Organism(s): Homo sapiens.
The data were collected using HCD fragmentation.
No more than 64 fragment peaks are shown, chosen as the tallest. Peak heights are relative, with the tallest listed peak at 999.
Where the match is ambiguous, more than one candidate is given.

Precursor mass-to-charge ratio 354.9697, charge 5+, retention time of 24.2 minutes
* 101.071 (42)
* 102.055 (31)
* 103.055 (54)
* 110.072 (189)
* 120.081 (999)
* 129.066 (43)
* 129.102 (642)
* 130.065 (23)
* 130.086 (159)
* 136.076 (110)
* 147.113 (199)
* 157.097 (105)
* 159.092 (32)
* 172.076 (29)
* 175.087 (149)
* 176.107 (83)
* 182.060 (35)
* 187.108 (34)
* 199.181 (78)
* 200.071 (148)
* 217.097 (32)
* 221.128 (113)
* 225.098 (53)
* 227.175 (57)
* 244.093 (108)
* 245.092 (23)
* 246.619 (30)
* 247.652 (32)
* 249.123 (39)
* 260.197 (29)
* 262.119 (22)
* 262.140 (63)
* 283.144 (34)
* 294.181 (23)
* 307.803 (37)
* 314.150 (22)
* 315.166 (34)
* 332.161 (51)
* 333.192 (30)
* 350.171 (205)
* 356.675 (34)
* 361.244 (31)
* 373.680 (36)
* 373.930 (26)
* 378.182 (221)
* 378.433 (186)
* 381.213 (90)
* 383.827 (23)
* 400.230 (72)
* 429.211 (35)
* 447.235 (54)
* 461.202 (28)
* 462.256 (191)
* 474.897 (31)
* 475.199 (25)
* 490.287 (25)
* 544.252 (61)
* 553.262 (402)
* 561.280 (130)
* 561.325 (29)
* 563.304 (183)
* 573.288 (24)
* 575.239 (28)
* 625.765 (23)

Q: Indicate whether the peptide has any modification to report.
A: Negative.

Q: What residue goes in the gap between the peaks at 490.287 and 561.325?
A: The spacing comes out at 71.038. That corresponds to alanine (A), residue mass 71.037.

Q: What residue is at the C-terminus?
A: The residue is lysine (K).

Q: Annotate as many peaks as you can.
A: {"102.055": "imm E", "110.072": "imm H", "120.081": "imm F", "129.102": "y1-H2O", "130.086": "y1-NH3", "136.076": "imm Y", "147.113": "y1", "245.092": "b2-NH3", "260.197": "y2", "262.119": "b2", "332.161": "y14 5+", "361.244": "y3", "429.211": "y11 3+", "474.897": "y12 3+", "490.287": "y4", "561.325": "y5"}

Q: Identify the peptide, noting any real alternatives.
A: NFSHGTHEYHAETIK
Certainty: high
Next best: -